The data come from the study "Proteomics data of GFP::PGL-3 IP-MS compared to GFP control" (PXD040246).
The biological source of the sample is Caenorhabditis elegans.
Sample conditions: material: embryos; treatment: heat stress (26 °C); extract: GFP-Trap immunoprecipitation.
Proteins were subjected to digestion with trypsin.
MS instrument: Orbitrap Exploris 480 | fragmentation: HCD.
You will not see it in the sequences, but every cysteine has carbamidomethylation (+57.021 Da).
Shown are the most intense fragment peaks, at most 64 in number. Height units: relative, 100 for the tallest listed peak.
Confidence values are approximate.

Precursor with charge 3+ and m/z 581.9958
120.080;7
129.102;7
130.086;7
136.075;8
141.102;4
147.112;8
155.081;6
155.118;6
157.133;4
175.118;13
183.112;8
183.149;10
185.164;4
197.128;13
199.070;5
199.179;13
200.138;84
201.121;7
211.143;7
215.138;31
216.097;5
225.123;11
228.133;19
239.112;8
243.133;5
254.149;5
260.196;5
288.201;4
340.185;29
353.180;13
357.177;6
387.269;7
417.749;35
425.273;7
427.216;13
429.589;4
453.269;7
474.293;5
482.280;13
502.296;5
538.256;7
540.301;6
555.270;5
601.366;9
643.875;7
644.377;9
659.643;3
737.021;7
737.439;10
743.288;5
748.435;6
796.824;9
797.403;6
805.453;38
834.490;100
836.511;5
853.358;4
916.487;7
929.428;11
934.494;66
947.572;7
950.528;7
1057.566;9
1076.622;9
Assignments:
834.49	y8
417.75	y8++
215.14	a2
340.19	PLE internal
175.12	y1
353.18	b3-H2O
427.22	SPLE internal
482.28	y4
225.12	b2-H2O
737.44	y7
644.38	y12++ isotope
1076.62	y10
453.27	PLEI internal
947.57	y9
538.26	b5-NH3
643.88	y12++
797.40	b7
474.29	y9++
254.15	PGV internal
555.27	b5
243.13	b2
Leading candidate: EIQSPLEIPGVVGLHR
P(correct): 99%
Formula: C78H130N22O23
Precursor mass error: -1.3 ppm
Cleavages seen: 9 of 15
Source protein: AP-3 complex subunit delta (apd-3, O16637)
Residues: 742-757
Organism: Caenorhabditis elegans
Precursor neutral mass: 1742.966 Da
Order not shown by the fragments: E1-I2, Q3-S4, G10-V12, G13-H15